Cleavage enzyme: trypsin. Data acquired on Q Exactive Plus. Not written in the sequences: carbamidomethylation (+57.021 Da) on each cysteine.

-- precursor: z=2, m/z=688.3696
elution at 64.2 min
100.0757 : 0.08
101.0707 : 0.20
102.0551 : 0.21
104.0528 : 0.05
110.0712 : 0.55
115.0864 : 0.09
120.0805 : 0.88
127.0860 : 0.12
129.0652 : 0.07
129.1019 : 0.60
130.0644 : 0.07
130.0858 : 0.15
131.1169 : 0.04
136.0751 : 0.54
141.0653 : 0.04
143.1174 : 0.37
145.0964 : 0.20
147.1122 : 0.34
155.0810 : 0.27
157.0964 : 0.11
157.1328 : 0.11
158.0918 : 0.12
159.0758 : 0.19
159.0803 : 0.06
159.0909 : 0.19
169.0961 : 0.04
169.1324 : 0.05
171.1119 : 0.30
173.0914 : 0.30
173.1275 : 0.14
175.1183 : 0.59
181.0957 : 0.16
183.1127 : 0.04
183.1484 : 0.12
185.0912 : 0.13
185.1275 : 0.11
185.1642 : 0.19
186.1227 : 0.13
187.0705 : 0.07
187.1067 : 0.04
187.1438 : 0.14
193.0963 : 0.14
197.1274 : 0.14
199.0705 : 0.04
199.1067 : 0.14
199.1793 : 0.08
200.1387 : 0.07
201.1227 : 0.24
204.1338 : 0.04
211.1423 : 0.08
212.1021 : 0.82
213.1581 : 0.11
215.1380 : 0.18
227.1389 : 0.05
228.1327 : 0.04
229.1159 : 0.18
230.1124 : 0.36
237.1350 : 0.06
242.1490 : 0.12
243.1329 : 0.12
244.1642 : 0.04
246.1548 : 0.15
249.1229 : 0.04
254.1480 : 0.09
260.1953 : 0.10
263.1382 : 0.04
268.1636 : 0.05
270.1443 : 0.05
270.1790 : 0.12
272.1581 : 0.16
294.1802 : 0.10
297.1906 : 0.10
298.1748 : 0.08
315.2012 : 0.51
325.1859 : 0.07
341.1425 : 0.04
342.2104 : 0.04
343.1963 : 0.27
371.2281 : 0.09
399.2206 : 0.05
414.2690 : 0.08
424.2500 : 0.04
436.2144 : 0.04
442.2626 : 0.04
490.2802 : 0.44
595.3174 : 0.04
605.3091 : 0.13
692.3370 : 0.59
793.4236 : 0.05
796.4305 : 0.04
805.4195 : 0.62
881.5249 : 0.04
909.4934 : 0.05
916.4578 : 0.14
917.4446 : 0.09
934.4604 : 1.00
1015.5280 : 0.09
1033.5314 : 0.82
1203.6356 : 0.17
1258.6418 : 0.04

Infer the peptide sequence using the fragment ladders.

A neutral mass of 1374.725 Da follows from the precursor at m/z 688.3696 with charge 2+.

The y-ion series, read from the C-terminus, with a start of 19.018 (water plus a proton):
y1 175.1183: +156.1005 = R
y2 246.1548: +71.0365 = A
y4 490.2802: +244.1254 = a gap that could be F + P, or L/I + M
y5 605.3091: +115.0289 = D
y6 692.3370: +87.0279 = S
y7 805.4195: +113.0825 = L/I
y8 934.4604: +129.0409 = E
y9 1033.5314: +99.0710 = V
y11 1203.6356: +170.1042 = a gap that could be A + V, or G + L/I
Gap between the last y ion and the whole peptide (MH+): 172.10 = a gap that could be A + T

b ladder as read from the N-terminus, with a proton (1.007) as the base:
b2 173.0914: +172.0841 = a gap that could be A + T
b3 230.1124: +57.0210 = G
b4 343.1963: +113.0839 = L/I
b5 442.2626: +99.0663 = V

What the steps support is {172.0841}GLVELSD{244.1254}AR; they leave the rest open. L is written for L/I.

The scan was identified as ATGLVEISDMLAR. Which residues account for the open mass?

172.0841 = AT (calculated 172.085)
244.1254 = ML (calculated 244.125)
The whole peptide comes to 1374.718 Da, against 1374.725 measured.

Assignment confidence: 99%
Peaks accounted for: 102.06: imm. E, 104.05: imm. M, 141.07: internal-TG-18, 143.12: internal-GL-28, 145.10: a2, 155.08: b2-18, 157.13: internal-LA-28, 158.09: y1-17, 159.08: internal-TG, 171.11: internal-GL, 173.09: b2, 173.13: internal-IS-28, 175.12: y1, 183.11: internal-IS-18, 185.13: internal-LA, 185.16: internal-LV-28, 201.12: internal-IS, 212.10: b3-18, 213.16: internal-LV, 215.14: internal-EI-28, 229.12: internal-VE, 230.11: b3, 243.13: internal-EI, 246.15: y2, 254.15: internal-TGL-18, 270.18: internal-GLV, 272.16: internal-TGL, 315.20: a4, 325.19: b4-18, 342.21: y3-17, 343.20: b4, 371.23: internal-TGLV, 399.22: internal-GLVE, 414.27: a5, 424.25: b5-18, 442.26: b5, 490.28: y4, 605.31: y5, 692.34: y6, 805.42: y7, 916.46: y8-18, 917.44: y8-17, 934.46: y8, 1015.53: y9-18, 1033.53: y9, 1203.64: y11